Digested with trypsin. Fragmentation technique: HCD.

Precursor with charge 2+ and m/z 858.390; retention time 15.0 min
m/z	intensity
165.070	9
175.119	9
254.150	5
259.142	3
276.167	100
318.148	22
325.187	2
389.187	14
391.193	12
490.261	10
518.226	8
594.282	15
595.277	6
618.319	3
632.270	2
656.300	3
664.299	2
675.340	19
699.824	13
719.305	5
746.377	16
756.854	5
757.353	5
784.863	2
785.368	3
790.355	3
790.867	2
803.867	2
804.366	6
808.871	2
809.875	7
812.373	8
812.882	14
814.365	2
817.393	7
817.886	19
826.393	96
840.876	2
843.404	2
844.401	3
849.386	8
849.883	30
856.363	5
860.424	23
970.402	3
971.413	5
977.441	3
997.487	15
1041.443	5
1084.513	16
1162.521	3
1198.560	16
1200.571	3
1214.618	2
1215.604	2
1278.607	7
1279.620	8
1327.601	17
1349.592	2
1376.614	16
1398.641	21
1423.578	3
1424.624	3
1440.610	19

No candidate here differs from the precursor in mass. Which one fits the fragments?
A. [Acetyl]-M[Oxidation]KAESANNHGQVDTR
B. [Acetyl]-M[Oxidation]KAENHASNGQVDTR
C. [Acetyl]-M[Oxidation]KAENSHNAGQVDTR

C; [Acetyl]-M[Oxidation]KAENSHNAGQVDTR.

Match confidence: fairly high
Annotation:
175.12 y1
254.15 b2-CH4SO
259.14 y2-NH3
276.17 y2
318.15 b2
325.19 b3-CH4SO
389.19 b3
391.19 y3
490.26 y4
518.23 b4
618.32 y5
632.27 b5
664.30 y12(2+)
675.34 y6
699.82 y13(2+)
719.31 b6
746.38 y7
826.39 p-CH4SO(2+)
843.40 y8-NH3
849.39 p-H2O(2+)
849.88 p-NH3(2+)
856.36 b7
860.42 y8
970.40 b8
977.44 b9-CH4SO
997.49 y9
1041.44 b9
1084.51 y10
1162.52 b11-CH4SO
1198.56 y11
1327.60 y12
1376.61 b13-CH4SO
1398.64 y13
1423.58 b13-NH3
1440.61 b13